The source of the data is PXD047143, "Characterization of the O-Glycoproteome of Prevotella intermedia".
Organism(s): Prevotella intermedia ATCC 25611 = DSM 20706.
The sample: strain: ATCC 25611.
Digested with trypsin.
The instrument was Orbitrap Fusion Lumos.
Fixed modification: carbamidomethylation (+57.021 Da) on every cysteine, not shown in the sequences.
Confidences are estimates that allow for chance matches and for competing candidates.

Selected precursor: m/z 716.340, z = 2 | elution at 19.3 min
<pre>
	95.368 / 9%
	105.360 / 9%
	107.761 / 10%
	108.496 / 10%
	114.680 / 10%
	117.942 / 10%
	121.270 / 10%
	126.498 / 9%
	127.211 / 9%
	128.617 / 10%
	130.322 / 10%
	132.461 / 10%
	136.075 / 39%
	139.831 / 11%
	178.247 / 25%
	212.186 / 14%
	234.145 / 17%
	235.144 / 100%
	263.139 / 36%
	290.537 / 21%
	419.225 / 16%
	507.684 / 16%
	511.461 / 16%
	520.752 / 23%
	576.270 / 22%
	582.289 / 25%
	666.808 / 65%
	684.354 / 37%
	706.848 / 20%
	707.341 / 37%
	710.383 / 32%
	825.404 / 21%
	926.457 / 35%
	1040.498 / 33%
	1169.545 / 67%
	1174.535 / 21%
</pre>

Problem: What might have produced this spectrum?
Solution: VYENTN[Deamidated]KYGQSK
Probability correct: 0.99

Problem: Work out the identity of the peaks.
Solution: 136.08: Y immonium | 234.15: y2 | 235.14: a2 | 263.14: b2 | 419.23: y4 | 520.75: y9++ | 576.27: y10-H2O++ | 582.29: y5 | 666.81: y11++ | 707.34: precursor-H2O++ | 710.38: y6 | 825.40: y7 | 926.46: y8 | 1040.50: y9 | 1169.55: y10

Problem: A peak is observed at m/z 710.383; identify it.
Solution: The m/z 710.383 peak is y6, meaning the last 6 residues (KYGQSK), charge 1+.

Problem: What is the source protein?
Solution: Trypsin (D2S45_05970, A0A3R7WHD5), residues 203 to 214; the same sequence is also encoded elsewhere (other genes: 8).

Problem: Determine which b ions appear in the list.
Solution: b2.